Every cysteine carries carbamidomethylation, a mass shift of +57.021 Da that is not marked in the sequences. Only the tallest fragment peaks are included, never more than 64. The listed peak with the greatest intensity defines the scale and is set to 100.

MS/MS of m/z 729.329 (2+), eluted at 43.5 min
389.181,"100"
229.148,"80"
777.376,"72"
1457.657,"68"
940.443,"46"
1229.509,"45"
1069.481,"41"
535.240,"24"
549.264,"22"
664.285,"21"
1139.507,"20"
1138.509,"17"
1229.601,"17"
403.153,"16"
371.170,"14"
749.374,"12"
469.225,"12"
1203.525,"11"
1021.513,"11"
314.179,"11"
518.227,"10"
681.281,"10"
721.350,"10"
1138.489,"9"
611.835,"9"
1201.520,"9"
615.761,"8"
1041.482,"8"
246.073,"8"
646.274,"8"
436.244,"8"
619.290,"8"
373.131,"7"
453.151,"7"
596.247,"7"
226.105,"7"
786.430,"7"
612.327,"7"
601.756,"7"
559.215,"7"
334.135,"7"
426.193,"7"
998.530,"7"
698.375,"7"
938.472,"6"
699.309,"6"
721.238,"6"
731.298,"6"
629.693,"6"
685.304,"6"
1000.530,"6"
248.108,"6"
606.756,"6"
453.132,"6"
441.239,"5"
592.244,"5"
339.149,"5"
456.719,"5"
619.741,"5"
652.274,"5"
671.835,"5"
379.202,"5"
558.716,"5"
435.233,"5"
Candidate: KYDAADIYECPI, probability 0.99
Modified residues: only the fixed ones; Formula: C65H96N14O22S; Theoretical neutral mass: 1456.6544 Da; Intensity explained: 55%; Bonds covered: 6 of 11; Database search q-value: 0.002
What each peak is:
389.18	y3 +CPI
518.23	y4 +E
681.28	y5 +Y
549.26	b5
664.29	b6 +D
777.38	b7 +I
940.44	b8 +Y
1069.48	b9 +E
535.24	b9^2+
1229.51	b10 +C
371.17	y3-H2O
646.27	b6-H2O
606.76	b10-NH3^2+
379.20	a3
749.37	a7
1041.48	a9
1201.52	a10
1457.66	precursor
373.13	internal-DAAD

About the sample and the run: Digestion enzyme: trypsin.